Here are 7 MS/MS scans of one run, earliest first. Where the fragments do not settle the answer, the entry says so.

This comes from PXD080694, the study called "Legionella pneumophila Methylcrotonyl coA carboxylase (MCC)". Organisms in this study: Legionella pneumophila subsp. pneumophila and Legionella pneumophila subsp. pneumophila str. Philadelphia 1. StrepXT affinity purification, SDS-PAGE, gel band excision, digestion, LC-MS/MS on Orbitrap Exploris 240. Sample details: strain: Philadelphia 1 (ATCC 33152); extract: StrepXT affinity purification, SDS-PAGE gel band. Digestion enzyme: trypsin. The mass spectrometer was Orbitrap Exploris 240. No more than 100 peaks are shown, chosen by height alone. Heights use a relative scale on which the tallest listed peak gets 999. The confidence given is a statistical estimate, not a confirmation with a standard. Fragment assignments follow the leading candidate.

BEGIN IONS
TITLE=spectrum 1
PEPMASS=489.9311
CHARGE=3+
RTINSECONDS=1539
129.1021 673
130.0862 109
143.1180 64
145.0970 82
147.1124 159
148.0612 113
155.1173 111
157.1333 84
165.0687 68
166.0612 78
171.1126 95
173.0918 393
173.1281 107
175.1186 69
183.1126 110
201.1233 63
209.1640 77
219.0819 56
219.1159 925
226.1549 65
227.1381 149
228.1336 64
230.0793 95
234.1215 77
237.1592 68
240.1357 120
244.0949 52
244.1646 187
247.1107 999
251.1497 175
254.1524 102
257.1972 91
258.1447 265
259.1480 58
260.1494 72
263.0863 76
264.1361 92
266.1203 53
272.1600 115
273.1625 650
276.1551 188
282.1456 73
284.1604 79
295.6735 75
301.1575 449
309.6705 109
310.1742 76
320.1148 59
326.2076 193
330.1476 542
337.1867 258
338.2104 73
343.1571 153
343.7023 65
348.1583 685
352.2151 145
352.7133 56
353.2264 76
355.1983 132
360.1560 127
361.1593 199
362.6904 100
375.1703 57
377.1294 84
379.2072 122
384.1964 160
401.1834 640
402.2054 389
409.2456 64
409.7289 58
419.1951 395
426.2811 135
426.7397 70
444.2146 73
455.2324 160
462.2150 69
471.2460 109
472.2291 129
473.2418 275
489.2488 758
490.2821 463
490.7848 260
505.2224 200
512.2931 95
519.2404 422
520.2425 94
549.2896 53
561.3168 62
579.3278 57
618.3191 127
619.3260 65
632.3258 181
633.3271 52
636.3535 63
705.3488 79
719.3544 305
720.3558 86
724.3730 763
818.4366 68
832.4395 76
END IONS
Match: no peptide assigned

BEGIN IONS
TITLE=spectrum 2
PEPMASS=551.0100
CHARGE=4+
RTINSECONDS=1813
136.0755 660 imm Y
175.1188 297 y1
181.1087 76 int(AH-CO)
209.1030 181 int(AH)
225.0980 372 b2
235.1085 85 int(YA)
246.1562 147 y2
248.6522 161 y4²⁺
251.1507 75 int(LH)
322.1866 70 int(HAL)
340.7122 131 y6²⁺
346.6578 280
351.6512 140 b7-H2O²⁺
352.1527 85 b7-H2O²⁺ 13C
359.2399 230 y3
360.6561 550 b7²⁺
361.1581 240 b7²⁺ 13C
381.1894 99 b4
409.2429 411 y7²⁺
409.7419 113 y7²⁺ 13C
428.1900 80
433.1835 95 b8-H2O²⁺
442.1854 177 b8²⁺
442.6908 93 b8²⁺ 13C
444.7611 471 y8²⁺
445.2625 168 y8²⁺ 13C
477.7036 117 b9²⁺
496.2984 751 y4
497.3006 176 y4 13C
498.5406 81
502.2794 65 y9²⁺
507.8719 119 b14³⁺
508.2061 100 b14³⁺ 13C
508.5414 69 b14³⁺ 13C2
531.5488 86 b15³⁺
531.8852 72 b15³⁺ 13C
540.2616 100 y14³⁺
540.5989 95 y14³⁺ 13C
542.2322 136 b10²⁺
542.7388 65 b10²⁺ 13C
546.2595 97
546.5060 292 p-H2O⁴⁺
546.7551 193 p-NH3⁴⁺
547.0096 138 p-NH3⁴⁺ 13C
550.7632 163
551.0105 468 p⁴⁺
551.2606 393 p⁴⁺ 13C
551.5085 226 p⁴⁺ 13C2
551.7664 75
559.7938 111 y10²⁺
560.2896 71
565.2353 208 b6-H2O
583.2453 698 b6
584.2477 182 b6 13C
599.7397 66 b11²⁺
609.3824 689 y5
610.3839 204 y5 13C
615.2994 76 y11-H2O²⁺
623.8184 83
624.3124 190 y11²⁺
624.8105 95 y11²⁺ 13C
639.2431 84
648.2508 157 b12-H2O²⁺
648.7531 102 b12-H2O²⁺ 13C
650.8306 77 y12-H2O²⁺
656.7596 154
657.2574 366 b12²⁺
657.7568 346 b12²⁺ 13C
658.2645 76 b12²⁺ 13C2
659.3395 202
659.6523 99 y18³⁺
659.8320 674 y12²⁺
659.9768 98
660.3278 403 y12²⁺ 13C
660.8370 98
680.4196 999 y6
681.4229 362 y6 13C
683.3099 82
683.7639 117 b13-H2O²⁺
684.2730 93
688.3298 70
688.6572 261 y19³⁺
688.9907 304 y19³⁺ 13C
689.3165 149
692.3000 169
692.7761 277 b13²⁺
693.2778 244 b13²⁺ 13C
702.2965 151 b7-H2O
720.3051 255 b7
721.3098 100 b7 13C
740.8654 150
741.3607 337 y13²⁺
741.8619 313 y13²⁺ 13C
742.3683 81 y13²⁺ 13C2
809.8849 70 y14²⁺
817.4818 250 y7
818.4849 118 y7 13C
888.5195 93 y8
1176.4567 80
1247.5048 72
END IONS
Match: HSGVSDHYAEN[Deamidated]DAHALHLAR
Confidence: 98%
Competing matches: none close
Error: +2.9 ppm; Taxon: Legionella pneumophila

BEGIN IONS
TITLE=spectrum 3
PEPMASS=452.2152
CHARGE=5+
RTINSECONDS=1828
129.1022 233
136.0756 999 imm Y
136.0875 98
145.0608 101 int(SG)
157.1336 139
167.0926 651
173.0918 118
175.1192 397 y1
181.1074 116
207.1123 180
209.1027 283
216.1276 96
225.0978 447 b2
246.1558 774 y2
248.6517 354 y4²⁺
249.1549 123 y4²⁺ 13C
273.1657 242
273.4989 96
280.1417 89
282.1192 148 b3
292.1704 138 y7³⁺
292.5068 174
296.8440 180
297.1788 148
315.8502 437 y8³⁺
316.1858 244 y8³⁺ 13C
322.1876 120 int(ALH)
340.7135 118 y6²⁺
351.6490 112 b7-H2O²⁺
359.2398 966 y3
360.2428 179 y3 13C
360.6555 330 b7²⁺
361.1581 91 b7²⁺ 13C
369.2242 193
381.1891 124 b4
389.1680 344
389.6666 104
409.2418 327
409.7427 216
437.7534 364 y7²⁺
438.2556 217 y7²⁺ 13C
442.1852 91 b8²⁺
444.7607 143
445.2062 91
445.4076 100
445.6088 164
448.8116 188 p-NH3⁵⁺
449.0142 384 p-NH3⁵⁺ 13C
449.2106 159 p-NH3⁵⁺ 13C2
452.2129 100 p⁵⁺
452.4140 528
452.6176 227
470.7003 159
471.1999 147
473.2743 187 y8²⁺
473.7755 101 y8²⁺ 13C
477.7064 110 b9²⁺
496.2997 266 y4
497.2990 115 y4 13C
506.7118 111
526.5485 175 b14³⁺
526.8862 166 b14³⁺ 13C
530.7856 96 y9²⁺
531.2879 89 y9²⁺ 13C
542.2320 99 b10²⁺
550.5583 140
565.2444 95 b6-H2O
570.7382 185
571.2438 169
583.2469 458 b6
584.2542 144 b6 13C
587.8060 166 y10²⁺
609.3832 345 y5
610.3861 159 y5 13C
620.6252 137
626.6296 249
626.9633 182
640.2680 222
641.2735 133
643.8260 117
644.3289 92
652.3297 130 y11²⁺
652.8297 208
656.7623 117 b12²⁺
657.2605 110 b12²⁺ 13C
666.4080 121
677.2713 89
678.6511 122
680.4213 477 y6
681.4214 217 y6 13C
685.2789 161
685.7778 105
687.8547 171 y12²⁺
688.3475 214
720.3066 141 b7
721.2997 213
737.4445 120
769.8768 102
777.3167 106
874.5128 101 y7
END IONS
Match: HSGVSDHYAENDAH[Carbamidomethyl]ALHLAR
Confidence: 40%
Competing matches: HSGVSDHYAEND[Carbamidomethyl]AHALHLAR, 30%; none of these, 30%
Too few site-determining ions to place the modification firmly.

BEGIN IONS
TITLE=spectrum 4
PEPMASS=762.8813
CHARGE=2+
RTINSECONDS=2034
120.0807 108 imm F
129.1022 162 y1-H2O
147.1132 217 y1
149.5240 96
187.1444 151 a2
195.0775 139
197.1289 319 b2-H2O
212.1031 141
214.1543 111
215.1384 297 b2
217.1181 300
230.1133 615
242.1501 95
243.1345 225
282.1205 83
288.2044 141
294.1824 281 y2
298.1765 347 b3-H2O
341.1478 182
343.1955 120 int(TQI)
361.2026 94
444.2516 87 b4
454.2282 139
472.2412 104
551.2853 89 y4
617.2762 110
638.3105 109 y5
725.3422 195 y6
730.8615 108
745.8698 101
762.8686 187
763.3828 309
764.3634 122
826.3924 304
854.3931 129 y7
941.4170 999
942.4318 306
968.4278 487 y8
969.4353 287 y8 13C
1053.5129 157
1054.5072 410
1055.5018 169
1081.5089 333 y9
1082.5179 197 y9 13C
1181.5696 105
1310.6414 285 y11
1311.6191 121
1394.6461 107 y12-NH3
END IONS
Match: LTTQINT[Formyl]SSQEFK
Confidence: 80%
Competing matches: LTTQINTS[Formyl]SQEFK, 5%; none of these, 15%
Too few site-determining ions to place the modification firmly.
Taxon: Legionella pneumophila

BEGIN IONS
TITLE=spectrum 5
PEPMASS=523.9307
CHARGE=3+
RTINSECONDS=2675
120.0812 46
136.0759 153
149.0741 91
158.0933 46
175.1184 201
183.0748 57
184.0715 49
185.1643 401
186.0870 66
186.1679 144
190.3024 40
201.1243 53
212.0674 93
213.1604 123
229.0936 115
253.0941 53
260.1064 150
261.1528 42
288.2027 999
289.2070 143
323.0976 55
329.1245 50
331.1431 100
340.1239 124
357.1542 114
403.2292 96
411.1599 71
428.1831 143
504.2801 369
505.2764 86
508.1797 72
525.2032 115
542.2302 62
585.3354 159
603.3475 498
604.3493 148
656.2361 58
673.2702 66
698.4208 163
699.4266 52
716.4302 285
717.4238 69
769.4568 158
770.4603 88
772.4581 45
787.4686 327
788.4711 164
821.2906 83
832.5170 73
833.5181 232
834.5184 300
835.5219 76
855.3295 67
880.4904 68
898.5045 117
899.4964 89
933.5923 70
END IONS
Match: not identified

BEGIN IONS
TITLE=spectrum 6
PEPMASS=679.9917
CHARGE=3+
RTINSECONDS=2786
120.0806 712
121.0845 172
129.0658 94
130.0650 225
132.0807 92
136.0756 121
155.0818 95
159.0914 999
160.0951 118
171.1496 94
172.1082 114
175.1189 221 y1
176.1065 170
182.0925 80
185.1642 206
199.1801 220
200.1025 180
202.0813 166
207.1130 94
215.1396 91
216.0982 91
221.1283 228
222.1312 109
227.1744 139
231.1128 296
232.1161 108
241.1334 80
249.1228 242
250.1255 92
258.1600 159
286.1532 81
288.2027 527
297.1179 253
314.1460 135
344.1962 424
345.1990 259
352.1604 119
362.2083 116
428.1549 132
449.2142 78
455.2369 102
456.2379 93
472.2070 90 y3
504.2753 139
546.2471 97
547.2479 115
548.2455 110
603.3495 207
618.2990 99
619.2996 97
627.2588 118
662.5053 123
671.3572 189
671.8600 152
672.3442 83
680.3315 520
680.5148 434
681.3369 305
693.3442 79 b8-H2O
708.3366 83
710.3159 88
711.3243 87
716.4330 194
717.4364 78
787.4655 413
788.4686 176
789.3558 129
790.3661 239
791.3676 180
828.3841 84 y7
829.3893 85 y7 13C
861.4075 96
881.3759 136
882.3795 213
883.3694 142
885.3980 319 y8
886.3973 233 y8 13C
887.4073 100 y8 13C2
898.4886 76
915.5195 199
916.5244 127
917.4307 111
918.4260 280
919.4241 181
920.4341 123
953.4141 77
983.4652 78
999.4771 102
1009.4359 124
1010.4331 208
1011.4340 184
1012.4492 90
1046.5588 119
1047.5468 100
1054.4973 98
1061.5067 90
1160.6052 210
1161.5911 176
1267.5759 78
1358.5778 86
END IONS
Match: AAT[Dehydrated]GEVISAEELGGAEVHC[Carbamidomethyl]R
Confidence: 15%
Competing matches: AATGEVIS[Dehydrated]AEELGGAEVHC[Carbamidomethyl]R, 10%; AATGE[Dehydrated]VISAEELGGAEVHC[Carbamidomethyl]R, 5%; none of these, 70%
Too few site-determining ions to place the modification firmly.

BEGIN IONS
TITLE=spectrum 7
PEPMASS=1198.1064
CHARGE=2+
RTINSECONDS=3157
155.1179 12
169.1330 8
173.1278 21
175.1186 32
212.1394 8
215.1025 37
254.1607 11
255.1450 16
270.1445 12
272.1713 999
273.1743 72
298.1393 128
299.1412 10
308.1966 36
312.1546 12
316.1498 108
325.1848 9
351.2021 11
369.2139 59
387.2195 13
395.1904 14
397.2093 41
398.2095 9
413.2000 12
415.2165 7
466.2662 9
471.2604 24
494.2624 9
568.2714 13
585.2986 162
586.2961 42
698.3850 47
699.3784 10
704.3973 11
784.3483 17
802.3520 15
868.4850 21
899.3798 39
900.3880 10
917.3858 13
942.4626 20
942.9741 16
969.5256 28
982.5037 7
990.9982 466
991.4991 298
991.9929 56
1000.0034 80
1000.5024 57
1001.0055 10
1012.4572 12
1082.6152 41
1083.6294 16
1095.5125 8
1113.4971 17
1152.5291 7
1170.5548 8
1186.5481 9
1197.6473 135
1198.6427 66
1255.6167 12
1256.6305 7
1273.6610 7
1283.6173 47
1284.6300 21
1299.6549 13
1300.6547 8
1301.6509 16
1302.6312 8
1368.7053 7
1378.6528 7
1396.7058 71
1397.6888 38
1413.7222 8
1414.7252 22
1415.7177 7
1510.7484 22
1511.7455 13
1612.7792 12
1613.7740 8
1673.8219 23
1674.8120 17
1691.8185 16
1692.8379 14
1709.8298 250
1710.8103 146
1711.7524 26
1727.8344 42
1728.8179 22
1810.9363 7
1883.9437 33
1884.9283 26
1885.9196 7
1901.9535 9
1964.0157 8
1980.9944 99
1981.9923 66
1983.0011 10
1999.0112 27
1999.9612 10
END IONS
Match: no reliable match